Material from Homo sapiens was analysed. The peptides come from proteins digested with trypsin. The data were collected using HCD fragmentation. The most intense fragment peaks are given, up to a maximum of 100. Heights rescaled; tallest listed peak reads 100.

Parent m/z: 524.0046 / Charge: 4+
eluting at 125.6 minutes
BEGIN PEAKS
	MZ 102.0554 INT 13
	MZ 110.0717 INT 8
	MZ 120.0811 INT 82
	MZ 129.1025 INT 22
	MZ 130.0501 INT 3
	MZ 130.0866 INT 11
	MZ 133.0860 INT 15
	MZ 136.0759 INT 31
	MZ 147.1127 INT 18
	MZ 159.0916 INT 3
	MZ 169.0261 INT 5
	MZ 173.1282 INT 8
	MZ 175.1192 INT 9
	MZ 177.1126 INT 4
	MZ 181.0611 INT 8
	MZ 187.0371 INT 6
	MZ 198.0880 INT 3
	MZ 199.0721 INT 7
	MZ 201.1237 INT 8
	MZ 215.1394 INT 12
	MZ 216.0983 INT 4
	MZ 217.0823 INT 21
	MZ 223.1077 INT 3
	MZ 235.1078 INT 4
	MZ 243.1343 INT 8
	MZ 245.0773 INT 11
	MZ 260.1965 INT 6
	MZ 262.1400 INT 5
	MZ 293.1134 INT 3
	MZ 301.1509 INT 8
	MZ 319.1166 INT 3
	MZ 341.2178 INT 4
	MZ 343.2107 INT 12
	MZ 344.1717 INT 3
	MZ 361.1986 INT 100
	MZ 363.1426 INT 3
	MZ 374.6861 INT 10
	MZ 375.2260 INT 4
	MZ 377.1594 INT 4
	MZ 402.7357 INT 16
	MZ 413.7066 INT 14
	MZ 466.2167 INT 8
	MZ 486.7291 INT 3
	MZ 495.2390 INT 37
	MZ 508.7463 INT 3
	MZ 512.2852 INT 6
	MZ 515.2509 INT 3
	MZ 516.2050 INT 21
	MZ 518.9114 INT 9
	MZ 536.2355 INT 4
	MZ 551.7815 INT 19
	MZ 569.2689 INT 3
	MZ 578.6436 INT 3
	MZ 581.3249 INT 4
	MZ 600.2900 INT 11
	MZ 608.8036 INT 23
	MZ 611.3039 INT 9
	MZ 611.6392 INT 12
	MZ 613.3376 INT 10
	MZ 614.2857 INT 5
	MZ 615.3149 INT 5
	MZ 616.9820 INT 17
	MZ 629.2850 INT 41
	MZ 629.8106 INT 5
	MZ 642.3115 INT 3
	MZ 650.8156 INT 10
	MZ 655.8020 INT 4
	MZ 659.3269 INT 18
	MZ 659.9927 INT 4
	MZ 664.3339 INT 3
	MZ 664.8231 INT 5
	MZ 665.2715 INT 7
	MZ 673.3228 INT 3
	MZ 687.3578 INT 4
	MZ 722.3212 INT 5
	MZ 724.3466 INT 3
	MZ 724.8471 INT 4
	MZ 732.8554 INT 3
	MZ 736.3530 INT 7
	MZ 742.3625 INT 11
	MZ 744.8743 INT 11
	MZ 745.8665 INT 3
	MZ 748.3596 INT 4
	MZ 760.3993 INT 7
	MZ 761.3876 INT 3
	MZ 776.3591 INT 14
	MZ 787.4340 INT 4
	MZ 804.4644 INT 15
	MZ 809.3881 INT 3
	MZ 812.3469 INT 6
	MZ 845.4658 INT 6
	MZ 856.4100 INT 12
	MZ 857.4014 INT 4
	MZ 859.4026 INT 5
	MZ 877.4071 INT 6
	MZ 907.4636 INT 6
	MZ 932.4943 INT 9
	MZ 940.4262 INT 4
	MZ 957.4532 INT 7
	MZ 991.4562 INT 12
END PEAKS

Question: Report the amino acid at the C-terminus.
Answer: The residue is arginine (R).

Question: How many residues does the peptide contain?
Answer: Residue count: 16.

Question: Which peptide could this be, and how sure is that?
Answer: DEDRIFTNLYGRHDWR
Match probability: 99%

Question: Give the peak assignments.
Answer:
102.0554	imm. E
110.0717	imm. H
120.0811	imm. F
136.0759	imm. Y
159.0916	imm. W
175.1192	y1+
198.0880	internal TN-H2O
216.0983	internal TN
217.0823	a2+
245.0773	b2+
344.1717	y2-NH3+
361.1986	y2+
413.7066	y6++
466.2167	internal GRHD
486.7291	y7-NH3++
495.2390	y7++
516.2050	b4+
551.7815	y8++
578.6436	y13+++
600.2900	y9-NH3++
608.8036	y9++
616.9820	y14+++
629.2850	b5+
650.8156	y10-NH3++
659.3269	y10++
659.9927	y15+++
724.3466	y11-NH3++
724.8471	y11-NH3++ isotope
732.8554	y11++
748.3596	a6+
776.3591	b6+
809.3881	b13++
859.4026	b7-H2O+
877.4071	b7+
991.4562	b8+